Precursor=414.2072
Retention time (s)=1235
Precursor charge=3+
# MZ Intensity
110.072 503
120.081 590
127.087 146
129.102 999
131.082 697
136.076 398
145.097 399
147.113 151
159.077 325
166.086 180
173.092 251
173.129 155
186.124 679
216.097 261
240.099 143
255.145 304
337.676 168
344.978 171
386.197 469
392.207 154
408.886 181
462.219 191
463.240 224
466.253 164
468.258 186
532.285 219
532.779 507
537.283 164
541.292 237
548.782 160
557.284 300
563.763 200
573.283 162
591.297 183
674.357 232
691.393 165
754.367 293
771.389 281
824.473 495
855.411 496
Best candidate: ATNVTYQAHHV
Assignment confidence: secure, 99%
Modified residues: none | Theoretical neutral mass: 1239.5996 Da | Precursor error: +0.1 ppm | Matched intensity: 30% | From protein: Bifunctional 3'-phosphoadenosine 5'-phosphosulfate synthase 1 (PAPSS1, O43252) | Protein positions: 25-35 | Organism: Homo sapiens
Marked peaks:
imm(H) 110.072
imm(Y) 136.076
a2 145.097
b2 173.092
y2 255.145
b4 386.197
y3 392.207
y4 463.240
y5 591.297
y6 754.367
y7 855.411

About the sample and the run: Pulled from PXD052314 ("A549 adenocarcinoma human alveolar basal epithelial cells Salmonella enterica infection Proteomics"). The study covers Escherichia coli and Homo sapiens. The sample: strain: A549; material: cells. These are peptides measured without any protease digest. These are HCD spectra acquired on Orbitrap Exploris 480.